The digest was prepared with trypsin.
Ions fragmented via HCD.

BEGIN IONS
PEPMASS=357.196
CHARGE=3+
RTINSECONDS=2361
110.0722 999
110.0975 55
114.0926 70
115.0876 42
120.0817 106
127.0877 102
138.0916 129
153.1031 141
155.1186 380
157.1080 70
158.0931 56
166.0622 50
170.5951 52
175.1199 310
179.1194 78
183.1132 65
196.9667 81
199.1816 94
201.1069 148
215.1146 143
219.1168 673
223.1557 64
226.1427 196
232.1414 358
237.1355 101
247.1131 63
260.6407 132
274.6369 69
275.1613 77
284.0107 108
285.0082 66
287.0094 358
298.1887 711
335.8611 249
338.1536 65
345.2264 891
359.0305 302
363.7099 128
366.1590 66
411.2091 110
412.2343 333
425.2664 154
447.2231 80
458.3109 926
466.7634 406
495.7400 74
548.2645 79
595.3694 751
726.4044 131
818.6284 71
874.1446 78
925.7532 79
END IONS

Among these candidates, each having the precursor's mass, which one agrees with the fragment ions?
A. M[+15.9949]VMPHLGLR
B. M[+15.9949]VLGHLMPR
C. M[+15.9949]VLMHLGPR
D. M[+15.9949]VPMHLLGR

D fits best. b and y ions matched in the spectrum: 7 for A, 3 for B, 3 for C and 10 for D.

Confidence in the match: 99%
Ion assignments:
110.0722,Imm-H
157.1080,y1-H2O
158.0931,y1-NH3
175.1199,y1
183.1132,b2-CH4SO
215.1146,y2-NH3
219.1168,a2
232.1414,y2
247.1131,b2
275.1613,y7^3+
298.1887,y5^2+
335.8611,precursor-CH4SO^3+
345.2264,y3
363.7099,y6^2+
366.1590,internal PMH
411.2091,b4-CH4SO
412.2343,y7^2+
458.3109,y4
548.2645,b5-CH4SO
595.3694,y5
726.4044,y6